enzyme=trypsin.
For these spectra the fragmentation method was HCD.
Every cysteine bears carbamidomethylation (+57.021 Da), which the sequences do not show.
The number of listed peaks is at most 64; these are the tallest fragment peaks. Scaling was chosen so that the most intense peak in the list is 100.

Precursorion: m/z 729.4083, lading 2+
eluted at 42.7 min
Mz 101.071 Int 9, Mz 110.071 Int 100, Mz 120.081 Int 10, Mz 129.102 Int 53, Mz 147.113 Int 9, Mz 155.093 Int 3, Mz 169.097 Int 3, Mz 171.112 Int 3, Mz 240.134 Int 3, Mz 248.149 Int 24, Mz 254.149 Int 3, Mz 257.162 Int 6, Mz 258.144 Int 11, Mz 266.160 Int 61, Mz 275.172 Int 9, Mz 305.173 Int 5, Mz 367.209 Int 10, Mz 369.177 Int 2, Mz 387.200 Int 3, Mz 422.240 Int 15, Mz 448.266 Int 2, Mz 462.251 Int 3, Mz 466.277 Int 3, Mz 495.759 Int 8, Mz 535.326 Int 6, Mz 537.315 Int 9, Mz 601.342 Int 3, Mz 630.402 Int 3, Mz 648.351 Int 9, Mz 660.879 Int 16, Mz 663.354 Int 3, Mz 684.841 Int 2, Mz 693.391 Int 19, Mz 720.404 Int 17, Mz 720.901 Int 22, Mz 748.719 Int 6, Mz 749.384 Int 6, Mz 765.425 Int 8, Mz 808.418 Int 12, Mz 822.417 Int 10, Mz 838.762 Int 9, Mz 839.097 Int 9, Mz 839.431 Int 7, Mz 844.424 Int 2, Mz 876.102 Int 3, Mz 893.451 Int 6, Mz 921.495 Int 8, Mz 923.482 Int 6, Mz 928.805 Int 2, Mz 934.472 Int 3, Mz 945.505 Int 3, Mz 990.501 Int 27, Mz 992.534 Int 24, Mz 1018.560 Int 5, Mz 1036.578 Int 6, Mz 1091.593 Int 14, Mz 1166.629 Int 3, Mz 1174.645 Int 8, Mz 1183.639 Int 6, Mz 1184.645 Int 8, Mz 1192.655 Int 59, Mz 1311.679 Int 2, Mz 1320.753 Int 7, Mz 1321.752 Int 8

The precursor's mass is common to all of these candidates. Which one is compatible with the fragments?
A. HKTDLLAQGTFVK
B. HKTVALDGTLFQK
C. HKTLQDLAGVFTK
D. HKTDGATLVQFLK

B
b and y ion matches: 7 for A, 20 for B, 7 for C and 10 for D.

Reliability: 0.99
Assignments:
- 147.113: y1
- 275.172: y2
- 422.240: y3
- 535.326: y4
- 693.391: y6
- 808.418: y7
- 921.495: y8
- 992.534: y9
- 1192.655: y11
- 1320.753: y12
- 660.879: y12++
- 266.160: b2
- 367.209: b3
- 466.277: b4
- 537.315: b5
- 765.425: b7
- 923.482: b9
- 462.251: b9++
- 1036.578: b10
- 1183.639: b11
- 129.102: y1-H2O
- 257.162: y2-H2O
- 258.144: y2-NH3
- 1174.645: y11-H2O
- 248.149: b2-H2O
- 448.266: b4-H2O
- 1018.560: b10-H2O
- 1166.629: b11-NH3
- 720.404: precursor-H2O++
- 720.901: precursor-NH3++
- 171.112: int(VA)
- 101.071: immonium Q
- 110.071: immonium H
- 120.081: immonium F
- 1184.645: b11 13C
- 1321.752: y12 13C